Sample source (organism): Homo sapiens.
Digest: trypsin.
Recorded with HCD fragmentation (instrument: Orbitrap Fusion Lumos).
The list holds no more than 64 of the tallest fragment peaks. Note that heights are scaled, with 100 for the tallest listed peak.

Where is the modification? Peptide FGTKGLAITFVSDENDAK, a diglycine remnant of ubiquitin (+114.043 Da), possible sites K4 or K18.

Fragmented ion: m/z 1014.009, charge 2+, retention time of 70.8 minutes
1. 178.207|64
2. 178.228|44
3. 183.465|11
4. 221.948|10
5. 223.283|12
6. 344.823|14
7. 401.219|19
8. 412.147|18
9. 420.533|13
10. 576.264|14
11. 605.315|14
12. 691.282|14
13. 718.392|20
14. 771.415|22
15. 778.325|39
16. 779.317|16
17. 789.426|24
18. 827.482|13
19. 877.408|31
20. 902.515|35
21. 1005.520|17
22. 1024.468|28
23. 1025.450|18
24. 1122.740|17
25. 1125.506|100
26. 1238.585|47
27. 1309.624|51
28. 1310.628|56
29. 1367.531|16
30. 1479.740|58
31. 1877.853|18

A fit to y10 at 1125.506, y12 at 1309.624 and y14 at 1479.740 is obtained with K4 and not with K18. It sits on K4: FGTK(gg)GLAITFVSDENDAK.

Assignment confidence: 99%
Fragment annotation:
y5 576.264
y6 691.282
y7 778.325
y9 1024.468
y10 1125.506
y11 1238.585
y12 1309.624
y14 1479.740
b5 605.315
b6 718.392
b7 789.426
b8 902.515
b7-H2O 771.415
internal GTK(gg) 401.219
y12 M+1 1310.628